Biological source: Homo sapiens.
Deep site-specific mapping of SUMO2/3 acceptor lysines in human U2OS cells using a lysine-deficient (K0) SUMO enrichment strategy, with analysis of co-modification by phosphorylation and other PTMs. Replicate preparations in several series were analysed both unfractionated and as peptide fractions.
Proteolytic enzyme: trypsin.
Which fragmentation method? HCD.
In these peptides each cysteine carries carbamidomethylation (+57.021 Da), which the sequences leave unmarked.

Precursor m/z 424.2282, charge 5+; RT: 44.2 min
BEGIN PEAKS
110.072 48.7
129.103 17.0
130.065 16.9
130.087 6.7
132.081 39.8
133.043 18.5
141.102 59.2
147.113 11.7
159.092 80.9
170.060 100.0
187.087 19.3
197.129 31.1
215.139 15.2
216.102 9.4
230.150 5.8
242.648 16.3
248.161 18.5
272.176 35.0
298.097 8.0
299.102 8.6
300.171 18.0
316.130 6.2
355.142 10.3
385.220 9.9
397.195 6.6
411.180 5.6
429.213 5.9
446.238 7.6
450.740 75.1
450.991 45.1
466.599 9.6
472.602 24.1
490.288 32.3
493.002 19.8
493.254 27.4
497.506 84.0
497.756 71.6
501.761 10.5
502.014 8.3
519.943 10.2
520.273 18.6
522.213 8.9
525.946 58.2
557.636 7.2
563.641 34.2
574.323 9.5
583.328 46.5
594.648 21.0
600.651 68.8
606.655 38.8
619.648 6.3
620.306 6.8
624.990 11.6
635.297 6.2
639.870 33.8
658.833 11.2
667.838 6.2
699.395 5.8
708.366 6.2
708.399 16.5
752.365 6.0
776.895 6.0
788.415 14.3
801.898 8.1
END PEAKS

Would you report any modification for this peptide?
None.

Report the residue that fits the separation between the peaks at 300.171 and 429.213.
The spacing comes out at 129.042. That corresponds to glutamate (E), residue mass 129.043.

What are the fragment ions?
m/z 147.113: y1 +K
m/z 248.161: y2 +T
m/z 385.220: y3 +H
m/z 242.648: y4++ +V
m/z 490.288: y8++
m/z 583.328: y9++ +W
m/z 639.870: y10++ +L
m/z 708.399: y11++ +H
m/z 472.602: y11+++
m/z 788.415: y12++ +C
m/z 525.946: y12+++
m/z 563.641: y13+++ +L
m/z 606.655: y14+++ +E
m/z 300.171: b2 +LW
m/z 429.213: b3 +E
m/z 129.103: y1-H2O
m/z 130.087: y1-NH3
m/z 230.150: y2-H2O
m/z 574.323: y9-H2O++
m/z 699.395: y11-H2O++
m/z 272.176: a2
m/z 411.180: internal LCH
m/z 110.072: H immonium
m/z 133.043: C(cam) immonium
m/z 159.092: W immonium

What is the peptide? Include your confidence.
LWELCHLWLRPEVHTK, almost certain, 99%